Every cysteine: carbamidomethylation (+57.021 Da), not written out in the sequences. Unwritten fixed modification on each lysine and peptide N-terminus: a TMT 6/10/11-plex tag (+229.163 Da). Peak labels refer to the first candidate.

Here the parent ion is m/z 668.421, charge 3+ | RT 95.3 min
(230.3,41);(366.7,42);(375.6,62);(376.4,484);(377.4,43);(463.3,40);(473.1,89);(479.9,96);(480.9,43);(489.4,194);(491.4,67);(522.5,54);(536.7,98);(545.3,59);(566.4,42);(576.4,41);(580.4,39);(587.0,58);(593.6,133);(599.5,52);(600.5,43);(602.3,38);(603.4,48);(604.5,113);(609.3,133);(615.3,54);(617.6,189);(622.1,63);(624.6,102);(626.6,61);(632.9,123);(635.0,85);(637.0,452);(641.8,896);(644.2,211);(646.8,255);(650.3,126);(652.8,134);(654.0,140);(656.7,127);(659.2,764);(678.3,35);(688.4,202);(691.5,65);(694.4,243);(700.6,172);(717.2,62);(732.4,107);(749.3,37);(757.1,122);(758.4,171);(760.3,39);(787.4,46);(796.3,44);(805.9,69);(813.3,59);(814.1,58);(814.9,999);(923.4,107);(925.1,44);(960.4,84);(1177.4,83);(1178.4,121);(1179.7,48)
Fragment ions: y1 = 376.4, y2 = 491.4, y3 = 604.5, y8^2+ = 580.4, b5^2+ = 479.9, b6^2+ = 536.7, b7^2+ = 593.6, b8^2+ = 644.2, b10^2+ = 757.1, b11^2+ = 814.9, b8-18^2+ = 635.0, b9-18^2+ = 691.5, y1 13C = 377.4
Match: KAVSNINTLLDK
Estimated confidence: very high
Close rivals: none
Mods: only the fixed ones | Intensity explained: 29% | Cleavages seen: 8 of 11 | Source protein: E3 ubiquitin-protein ligase UBR4 (UBR4, Q5T4S7) | Position in protein: 3734-3745 | Protein's organism: Homo sapiens | Neutral mass: 2002.241 Da | Order taken from the database: K1-S4

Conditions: The material is from Homo sapiens. Recorded for this sample: run type: fraction series; material: hiPSC-derived pancreatic endocrine cells and adult pancreatic islets (mixed in TMT pool); extract: basic pH reversed-phase peptide fraction. enzyme=trypsin. MS/MS on Orbitrap Fusion, fragmentation by CID. MS2 resolution: low (0.5 m/z tolerance).